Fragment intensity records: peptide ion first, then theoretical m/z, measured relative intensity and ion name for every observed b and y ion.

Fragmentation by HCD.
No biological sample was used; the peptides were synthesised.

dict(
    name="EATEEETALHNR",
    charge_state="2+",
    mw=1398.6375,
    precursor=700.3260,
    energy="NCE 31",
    Mz=np.array([175.119,201.087,289.162,302.135,356.198,420.720,426.221,431.177,485.241,539.305,549.762,560.220,600.286,610.342,635.805,689.262,711.390,790.310,840.432,861.347,969.475,974.431,1098.517,1111.490,1199.565,1270.602]),
    rel_int=np.array([19,31,46,19,2,7,95,14,19,63,20,10,83,61,23,5,99,4,100,6,97,4,46,6,30,2]),
    ann=["y1","b2","y2","b3","y6^2","y7^2","y3","b4","y8^2","y4","y9^2","b5","y10^2","y5","y11^2","b6","y6","b7","y7","b8","y8","b9","y9","b10","y10","y11"]
)

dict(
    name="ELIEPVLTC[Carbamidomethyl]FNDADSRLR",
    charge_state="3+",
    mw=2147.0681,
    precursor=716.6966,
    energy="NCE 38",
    Mz=np.array([175.119,243.134,266.172,288.203,356.218,359.204,531.336,547.273,627.288,646.363,677.812,717.400,734.354,783.888,832.427,896.936]),
    rel_int=np.array([30,97,13,11,5,12,56,5,18,4,34,21,54,19,100,12]),
    ann=["y1","b2","y4^2","y2","b3","y6^2","y4","y9^2","y10^2","y5","y11^2","y6","y12^2","y13^2","y7","y15^2"]
)

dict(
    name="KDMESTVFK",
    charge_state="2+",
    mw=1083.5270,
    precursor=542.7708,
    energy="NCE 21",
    Mz=np.array([147.113,244.129,294.181,375.170,504.212,581.329,710.372,791.360,841.412,938.429,956.439]),
    rel_int=np.array([16,13,22,2,6,11,9,19,31,22,100]),
    ann=["y1","b2","y2","b3","b4","y5","y6","b7","y7","b8","y8"]
)

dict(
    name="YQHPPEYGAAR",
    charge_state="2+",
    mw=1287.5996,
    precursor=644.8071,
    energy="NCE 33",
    Mz=np.array([175.119,292.129,374.215,382.190,429.188,430.717,499.246,537.278,666.321,763.373,860.426,997.485]),
    rel_int=np.array([3,5,2,6,32,39,17,7,3,22,100,13]),
    ann=["y1","b2","y4","y7^2","b3","y8^2","y9^2","y5","y6","y7","y8","y9"]
)

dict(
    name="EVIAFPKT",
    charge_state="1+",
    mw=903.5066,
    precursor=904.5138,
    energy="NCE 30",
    Mz=np.array([229.118,248.160,342.202,345.213,413.239,492.282,560.308,563.319,676.403]),
    rel_int=np.array([23,12,38,100,50,28,7,11,5]),
    ann=["b2","y2","b3","y3","b4","y4","b5","y5","y6"]
)

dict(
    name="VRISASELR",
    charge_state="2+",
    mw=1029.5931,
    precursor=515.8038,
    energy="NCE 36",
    Mz=np.array([175.119,256.177,288.203,369.261,417.246,456.293,466.270,504.278,527.330,575.315,614.362,662.347,743.405,775.431,856.489]),
    rel_int=np.array([48,14,100,2,1,2,7,6,6,10,12,35,73,46,8]),
    ann=["y1","b2","y2","b3","y3","b4","y8^2","y4","b5","y5","b6","y6","b7","y7","b8"]
)

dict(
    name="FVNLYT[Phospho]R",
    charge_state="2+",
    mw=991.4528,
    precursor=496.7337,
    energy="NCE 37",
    Mz=np.array([175.119,247.144,361.187,519.196,746.323,845.392]),
    rel_int=np.array([100,67,42,5,39,6]),
    ann=["y1","b2","b3","y3","y5","y6"]
)

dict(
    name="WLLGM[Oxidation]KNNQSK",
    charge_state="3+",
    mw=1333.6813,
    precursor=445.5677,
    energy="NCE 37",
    Mz=np.array([147.113,234.145,300.171,359.696,362.203,430.228,433.213,461.724,476.246,518.266,574.808,590.289,718.384,859.449,922.441]),
    rel_int=np.array([64,62,14,21,10,24,14,40,38,26,5,100,62,29,31]),
    ann=["y1","y2","b2","y6^2","y3","b7^2","y7^2","y8^2","y4","y9^2","y10^2","y5","y6","b7","y8"]
)

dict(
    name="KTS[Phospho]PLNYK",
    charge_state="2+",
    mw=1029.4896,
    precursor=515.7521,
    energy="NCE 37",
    Mz=np.array([147.113,230.150,310.176,317.682,397.148,424.219,537.303,607.285,634.356,721.328,801.354,884.391,902.402]),
    rel_int=np.array([60,17,48,5,8,63,15,9,100,14,5,3,6]),
    ann=["y1","b2","y2","y5^2","b3","y3","y4","b5","y5","b6","y6","b7","y7"]
)

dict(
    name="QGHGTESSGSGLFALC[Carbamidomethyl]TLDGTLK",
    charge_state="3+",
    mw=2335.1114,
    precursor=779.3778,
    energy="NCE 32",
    Mz=np.array([147.113,186.087,260.197,361.245,418.266,454.231,493.202,533.293,549.744,623.278,646.377,658.797,747.425,784.322,907.455,985.397,1020.539,1091.577,1098.481,1238.645,1245.549,1316.587]),
    rel_int=np.array([18,3,12,4,43,10,37,29,38,20,21,26,54,5,100,52,76,60,40,38,5,6]),
    ann=["y1","b2","y2","y3","y4","y8^2","b11^2","y5","b12^2","b13^2","y6","b14^2","y7","b8","y8","b11","y9","y10","b12","y11","b13","b14"]
)

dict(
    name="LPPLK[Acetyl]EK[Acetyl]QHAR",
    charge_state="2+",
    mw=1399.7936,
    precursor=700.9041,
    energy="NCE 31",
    Mz=np.array([175.119,211.144,246.156,308.197,383.215,490.767,511.274,547.309,595.836,644.362,681.379,810.422,980.527,1093.611,1190.664]),
    rel_int=np.array([16,10,2,3,3,3,3,3,30,100,4,8,8,5,51]),
    ann=["y1","b2","y2","b3","y3","y7^2","y4","y8^2","y9^2","y10^2","y5","y6","y7","y8","y9"]
)

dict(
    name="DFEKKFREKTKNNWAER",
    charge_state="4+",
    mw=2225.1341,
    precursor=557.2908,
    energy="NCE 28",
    Mz=np.array([375.199,555.962,561.278,569.641,612.339,617.988,655.349]),
    rel_int=np.array([60,20,40,40,60,20,100]),
    ann=["y3","b13^3","y4","y13^3","y14^3","b14^3","b10^2"]
)